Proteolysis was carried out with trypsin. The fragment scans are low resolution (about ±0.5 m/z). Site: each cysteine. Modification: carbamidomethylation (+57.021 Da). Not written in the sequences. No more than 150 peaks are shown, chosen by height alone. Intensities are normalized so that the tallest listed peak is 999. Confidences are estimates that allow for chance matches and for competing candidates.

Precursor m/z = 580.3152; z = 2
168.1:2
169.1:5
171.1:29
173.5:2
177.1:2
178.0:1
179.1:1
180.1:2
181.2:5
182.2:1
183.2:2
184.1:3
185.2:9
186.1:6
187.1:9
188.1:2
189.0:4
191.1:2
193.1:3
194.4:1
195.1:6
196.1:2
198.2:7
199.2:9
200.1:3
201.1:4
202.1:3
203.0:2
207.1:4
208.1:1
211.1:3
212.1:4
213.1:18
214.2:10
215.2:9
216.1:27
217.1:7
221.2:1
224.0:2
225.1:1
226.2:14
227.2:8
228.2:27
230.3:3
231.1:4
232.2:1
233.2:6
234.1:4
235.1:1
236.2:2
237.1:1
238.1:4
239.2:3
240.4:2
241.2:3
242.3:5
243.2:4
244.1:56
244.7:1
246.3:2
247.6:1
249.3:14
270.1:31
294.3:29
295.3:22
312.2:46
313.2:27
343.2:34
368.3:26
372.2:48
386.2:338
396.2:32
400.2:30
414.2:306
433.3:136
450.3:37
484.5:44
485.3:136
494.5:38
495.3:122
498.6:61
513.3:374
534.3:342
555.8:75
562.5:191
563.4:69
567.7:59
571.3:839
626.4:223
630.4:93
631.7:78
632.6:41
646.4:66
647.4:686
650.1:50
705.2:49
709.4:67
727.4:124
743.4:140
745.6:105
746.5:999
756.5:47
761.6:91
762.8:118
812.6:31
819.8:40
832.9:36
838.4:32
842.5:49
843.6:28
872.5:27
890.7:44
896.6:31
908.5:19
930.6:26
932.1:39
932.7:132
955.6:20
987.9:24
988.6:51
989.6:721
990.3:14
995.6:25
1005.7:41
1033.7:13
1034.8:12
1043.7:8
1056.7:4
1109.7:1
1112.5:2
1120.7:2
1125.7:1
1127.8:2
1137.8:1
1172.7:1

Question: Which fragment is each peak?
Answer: 270.1 = y2 +DK[Label:13C(6)15N(2)] | 433.3 = y3 +Y | 534.3 = y4 +T | 647.4 = y5 +L | 746.5 = y6 +V | 932.7 = y7 +W | 989.6 = y8 +G | 171.1 = b2 +GL | 228.2 = b3 +G | 414.2 = b4 +W | 513.3 = b5 +V | 626.4 = b6 +L | 727.4 = b7 +T | 1005.7 = b9 +YD | 630.4 = y5-17 | 396.2 = b4-18 | 709.4 = b7-18 | 872.5 = b8-18 | 485.3 = a5 | 495.3 = y8^2 or b5-18 | 571.3 = precursor-18^2

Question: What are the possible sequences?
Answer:
1. GLGWVLTYDK[Label:13C(6)15N(2)] | 99%

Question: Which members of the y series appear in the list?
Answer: y2, y3, y4, y5, y6, y7 and y8.

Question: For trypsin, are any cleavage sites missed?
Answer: No site was missed.

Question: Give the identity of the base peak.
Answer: Ion y6 is the peak at m/z 746.5: the last 6 residues (VLTYDK), charge 1+.

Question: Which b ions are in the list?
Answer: b2, b3, b4, b5, b6, b7 and b9.